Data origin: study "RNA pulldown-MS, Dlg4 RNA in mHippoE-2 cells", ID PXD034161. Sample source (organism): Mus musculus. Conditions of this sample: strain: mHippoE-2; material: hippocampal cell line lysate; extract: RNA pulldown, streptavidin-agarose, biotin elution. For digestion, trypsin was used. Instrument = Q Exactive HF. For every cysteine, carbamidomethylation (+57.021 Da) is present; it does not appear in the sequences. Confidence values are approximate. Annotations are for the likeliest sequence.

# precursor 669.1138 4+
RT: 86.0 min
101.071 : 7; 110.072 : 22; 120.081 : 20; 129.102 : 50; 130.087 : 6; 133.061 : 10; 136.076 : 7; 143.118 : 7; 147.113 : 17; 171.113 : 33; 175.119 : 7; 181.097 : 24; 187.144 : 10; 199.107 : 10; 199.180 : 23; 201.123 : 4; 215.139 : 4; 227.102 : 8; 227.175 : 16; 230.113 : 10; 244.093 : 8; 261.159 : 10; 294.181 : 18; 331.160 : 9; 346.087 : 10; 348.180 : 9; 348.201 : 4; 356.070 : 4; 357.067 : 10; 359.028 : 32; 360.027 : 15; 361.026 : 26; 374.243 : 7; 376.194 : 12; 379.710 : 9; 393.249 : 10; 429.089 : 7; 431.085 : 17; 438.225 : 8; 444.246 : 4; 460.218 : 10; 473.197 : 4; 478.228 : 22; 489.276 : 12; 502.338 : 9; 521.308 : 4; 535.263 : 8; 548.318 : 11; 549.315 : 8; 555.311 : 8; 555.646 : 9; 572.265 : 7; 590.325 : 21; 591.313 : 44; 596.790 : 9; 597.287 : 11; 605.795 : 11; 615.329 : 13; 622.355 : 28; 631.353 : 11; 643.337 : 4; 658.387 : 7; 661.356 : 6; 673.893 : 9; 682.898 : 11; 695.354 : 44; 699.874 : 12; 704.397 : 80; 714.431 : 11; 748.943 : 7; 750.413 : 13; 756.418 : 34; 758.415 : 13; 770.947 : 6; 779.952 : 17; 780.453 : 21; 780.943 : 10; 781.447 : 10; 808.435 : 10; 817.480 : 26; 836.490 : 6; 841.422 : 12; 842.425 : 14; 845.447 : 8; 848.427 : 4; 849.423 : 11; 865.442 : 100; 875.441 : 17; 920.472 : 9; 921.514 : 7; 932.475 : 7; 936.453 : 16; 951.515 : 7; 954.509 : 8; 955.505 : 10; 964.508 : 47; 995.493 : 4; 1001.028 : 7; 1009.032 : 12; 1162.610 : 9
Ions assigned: 147.113 [y1], 294.181 [y2], 393.249 [y3], 521.308 [y4], 261.159 [y4^2], 622.355 [y5], 750.413 [y6], 865.442 [y7], 964.508 [y8], 1162.610 [y10], 331.160 [b3], 478.228 [b4], 591.313 [b5], 704.397 [b6], 817.480 [b7], 682.898 [b12^2], 756.418 [b13^2], 129.102 [y1-18], 130.087 [y1-17], 920.472 [y16-17^2], 460.218 [b4-18], 673.893 [b12-18^2], 348.201 [internal PLH], 374.243 [internal FLI], 473.197 [internal N[Deamidated]QTQ], 502.338 [internal KFLI], 548.318 [internal PLHSL], 695.354 [internal PLHSLM[Oxidation]], 101.071 [imm. Q], 110.072 [imm. H], 120.081 [imm. F]
Candidates:
* SDKFLIIPLHSLM[Oxidation]PTVN[Deamidated]QTQVFK - highly likely
Modifications: oxidation on M13 and deamidation on N17 | Elemental formula: C123H197N29O35S | Calculated monoisotopic mass: 2672.4248 Da | Matched intensity: 48% | Bond coverage: 15 of 22 | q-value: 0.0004 | From protein: ATP-dependent DNA/RNA helicase DHX36 (Dhx36, Q8VHK9) | Species: Mus musculus | Neutral mass: 2672.426 Da